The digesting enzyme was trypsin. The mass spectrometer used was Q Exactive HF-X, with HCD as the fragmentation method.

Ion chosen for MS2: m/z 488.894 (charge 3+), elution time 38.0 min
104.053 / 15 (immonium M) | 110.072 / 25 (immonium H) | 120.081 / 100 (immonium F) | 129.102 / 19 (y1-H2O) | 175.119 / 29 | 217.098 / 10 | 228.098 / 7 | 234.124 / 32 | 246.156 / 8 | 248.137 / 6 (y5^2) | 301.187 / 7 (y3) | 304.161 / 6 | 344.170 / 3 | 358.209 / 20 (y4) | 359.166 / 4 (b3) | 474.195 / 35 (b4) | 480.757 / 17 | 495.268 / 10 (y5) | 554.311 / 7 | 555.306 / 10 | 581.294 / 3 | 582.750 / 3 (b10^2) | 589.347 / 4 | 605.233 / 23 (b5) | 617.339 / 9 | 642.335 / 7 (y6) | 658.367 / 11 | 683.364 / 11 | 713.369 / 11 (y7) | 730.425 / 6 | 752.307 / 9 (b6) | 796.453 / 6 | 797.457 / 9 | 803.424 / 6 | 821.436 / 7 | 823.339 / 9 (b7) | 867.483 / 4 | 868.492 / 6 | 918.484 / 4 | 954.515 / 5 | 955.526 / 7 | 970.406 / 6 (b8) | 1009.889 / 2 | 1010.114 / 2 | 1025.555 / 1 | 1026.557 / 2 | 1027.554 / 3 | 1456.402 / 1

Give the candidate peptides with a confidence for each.
RSDDMFAFHGPGK (99%)

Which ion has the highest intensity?
For m/z 120.081, the assignment is immonium F: the immonium ion of phenylalanine.

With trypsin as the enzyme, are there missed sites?
1: after R1.

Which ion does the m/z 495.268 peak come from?
Assignment for m/z 495.268: y5, i.e. the last 5 residues (HGPGK), charge 1+.